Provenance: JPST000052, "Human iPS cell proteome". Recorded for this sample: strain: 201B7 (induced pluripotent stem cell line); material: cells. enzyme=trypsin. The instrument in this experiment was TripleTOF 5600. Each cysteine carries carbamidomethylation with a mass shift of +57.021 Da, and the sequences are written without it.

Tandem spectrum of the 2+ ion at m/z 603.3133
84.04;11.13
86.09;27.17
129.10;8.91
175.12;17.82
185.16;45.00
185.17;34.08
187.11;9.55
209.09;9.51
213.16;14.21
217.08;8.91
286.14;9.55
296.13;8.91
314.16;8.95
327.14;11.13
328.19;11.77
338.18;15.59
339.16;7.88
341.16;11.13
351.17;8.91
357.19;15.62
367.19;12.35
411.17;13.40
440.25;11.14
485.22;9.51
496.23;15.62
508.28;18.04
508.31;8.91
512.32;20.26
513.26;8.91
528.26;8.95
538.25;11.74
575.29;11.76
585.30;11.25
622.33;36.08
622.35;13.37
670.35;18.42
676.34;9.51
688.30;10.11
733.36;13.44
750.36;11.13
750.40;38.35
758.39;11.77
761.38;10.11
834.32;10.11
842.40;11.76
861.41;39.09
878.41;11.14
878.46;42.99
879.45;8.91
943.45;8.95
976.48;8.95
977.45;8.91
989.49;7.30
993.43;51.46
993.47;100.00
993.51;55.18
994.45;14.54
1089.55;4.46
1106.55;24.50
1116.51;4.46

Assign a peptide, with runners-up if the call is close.
VIDQQNGLYR
Match probability: 0.99
Other contenders: none close

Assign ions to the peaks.
y8 993.47
y7-NH3 861.41
y5 622.33
Imm-L/I 86.09
y9 1106.55
y1 175.12
y2 338.18
b2 213.16
y6-NH3 733.36
Imm-Q-NH3 84.04

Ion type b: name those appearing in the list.
b2.

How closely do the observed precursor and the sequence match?
Referenced to the computed m/z of 603.3173, the error is -6.6 ppm.

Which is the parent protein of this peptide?
Replication protein A 70 kDa DNA-binding subunit (RPA1, P27694), residues 490 to 499.

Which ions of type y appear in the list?
y1, y2, y5, y8 and y9.